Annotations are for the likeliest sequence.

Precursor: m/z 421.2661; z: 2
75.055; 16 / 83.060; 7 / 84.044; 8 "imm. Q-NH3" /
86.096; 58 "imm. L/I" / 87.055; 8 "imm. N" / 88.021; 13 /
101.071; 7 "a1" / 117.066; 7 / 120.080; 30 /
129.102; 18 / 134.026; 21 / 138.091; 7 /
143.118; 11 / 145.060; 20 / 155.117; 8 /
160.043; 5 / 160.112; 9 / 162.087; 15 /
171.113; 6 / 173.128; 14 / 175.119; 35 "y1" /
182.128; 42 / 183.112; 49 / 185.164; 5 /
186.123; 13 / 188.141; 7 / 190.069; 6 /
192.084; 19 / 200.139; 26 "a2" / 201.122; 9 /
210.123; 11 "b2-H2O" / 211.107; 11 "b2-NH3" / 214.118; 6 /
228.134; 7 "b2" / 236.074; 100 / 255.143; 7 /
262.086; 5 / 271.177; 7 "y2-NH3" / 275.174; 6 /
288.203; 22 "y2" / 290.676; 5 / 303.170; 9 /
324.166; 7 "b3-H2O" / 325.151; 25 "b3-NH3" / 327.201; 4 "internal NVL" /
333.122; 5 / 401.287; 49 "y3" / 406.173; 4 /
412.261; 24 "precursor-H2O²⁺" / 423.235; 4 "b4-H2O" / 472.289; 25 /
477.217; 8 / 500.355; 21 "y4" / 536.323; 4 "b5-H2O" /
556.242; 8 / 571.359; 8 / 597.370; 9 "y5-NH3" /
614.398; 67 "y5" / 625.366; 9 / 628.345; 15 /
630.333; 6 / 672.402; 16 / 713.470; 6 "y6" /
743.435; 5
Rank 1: QVNVLLR
Conf.: secure
Next best: none close
Mods: none
Monoisotopic mass: 840.5181 Da
Error: -0.6 ppm
Bond coverage: 6 of 6
Neutral mass: 840.518 Da
Order not fixed by the main ion series: none

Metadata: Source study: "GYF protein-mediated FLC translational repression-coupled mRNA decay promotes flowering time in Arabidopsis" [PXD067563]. The biological source of the sample is Arabidopsis thaliana. Sample conditions: material: seedlings; time: 1 week old; genotype: wild type; treatment: GFP-Trap pull-down; extract: GFP-Trap immunoprecipitate, on-bead digest. Digestion protease: trypsin. Note that the data were acquired on Orbitrap Eclipse with HCD fragmentation.